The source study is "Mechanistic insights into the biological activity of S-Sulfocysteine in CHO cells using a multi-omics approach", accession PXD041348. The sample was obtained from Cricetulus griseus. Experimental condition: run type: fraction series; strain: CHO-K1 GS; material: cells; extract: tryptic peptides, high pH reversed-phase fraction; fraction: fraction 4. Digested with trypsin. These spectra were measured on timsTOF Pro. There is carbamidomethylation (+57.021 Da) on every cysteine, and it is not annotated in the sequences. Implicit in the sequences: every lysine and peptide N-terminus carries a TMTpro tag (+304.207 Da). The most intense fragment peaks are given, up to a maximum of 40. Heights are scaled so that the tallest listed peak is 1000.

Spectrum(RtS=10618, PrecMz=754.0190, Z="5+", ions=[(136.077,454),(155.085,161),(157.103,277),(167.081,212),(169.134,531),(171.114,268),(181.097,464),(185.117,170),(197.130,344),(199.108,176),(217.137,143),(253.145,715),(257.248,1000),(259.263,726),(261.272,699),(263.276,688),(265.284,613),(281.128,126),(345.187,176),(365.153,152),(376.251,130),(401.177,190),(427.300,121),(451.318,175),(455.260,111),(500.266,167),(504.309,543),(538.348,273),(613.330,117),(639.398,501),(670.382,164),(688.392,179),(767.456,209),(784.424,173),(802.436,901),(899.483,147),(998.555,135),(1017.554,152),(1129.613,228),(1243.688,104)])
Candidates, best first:
1) AQPSNPVMLPTMIGLLAEAGVQLLSYQTSK 0.90
Mods: only the fixed ones
Theoretical neutral mass: 3765.0706 Da
Precursor error: -3.2 ppm
Cleavages seen: 11 of 29
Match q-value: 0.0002
Source protein: D-3-phosphoglycerate dehydrogenase (Phgdh, G3HP75)
Position in protein: 470-499
Species: Cricetulus griseus
Order not fixed by the main ion series: P3-S4, M8-L24, S25-Y26
Fragment ions: 136.077 -> immonium Y; 376.251 -> b1; 451.318 -> y1; 504.309 -> b2; 538.348 -> y2; 639.398 -> y3; 670.382 -> b4-H2O; 688.392 -> b4; 767.456 -> y4; 784.424 -> b5-H2O; 802.436 -> b5; 899.483 -> b6; 998.555 -> b7; 1017.554 -> y6